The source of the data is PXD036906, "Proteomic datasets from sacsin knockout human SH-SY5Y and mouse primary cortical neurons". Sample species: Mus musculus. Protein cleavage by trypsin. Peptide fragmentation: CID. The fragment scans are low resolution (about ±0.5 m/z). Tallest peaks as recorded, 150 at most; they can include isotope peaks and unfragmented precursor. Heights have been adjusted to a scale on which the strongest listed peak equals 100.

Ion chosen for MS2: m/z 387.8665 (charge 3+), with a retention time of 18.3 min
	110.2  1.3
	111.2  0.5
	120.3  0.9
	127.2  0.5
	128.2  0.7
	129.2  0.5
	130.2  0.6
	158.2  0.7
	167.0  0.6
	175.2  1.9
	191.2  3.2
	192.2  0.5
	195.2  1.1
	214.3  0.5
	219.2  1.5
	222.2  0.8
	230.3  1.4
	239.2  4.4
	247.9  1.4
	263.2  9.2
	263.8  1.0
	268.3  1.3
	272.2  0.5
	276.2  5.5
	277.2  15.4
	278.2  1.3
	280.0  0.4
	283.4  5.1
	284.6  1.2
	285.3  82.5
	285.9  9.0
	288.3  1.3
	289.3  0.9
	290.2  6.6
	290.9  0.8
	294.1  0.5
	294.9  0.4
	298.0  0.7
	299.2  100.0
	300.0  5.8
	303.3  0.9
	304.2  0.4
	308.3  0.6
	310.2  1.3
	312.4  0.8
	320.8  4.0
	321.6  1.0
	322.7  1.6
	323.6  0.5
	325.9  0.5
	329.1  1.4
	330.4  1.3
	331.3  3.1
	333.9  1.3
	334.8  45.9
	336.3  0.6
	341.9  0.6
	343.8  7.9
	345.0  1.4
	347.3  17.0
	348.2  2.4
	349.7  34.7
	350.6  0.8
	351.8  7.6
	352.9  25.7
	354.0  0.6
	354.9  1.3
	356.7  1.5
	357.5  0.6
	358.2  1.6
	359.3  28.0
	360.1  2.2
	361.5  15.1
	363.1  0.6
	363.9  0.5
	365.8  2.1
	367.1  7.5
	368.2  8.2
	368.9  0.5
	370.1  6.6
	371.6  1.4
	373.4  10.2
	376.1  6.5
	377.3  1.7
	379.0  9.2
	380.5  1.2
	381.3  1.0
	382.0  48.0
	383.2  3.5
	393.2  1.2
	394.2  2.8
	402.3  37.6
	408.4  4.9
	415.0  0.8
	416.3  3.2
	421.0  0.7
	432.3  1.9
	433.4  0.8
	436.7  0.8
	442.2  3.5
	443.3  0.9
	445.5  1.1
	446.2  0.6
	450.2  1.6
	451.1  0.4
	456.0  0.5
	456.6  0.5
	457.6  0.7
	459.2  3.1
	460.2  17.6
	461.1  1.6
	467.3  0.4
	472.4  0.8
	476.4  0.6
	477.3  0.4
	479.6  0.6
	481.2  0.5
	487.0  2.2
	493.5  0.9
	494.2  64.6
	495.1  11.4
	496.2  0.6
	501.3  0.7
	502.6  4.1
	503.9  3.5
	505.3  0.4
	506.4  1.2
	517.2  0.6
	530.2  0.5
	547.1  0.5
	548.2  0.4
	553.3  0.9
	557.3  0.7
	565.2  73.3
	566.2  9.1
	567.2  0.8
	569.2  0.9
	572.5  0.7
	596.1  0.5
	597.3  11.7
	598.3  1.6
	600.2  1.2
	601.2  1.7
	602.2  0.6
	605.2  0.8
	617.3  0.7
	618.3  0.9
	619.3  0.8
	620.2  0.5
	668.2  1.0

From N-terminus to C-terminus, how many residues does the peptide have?
Residue count: 8.

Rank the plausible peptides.
[+229.1629]-ETHAFGRD
Confidence: very high

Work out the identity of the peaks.
b3(2+) 299.2 | b4(2+) 334.8 | y3 347.3 | y6(2+) 351.8 | b1 359.3 | b1 iso1 360.1 | p-H2O(3+) 382.0 | y7(2+) 402.3 | b5(2+) 408.4 | b2-H2O 442.2 | b2-H2O iso1 443.3 | b2 460.2 | b2 iso1 461.1 | y4 494.2 | y4 iso1 495.1 | y5 565.2 | y5 iso1 566.2 | b3 597.3 | b3 iso1 598.3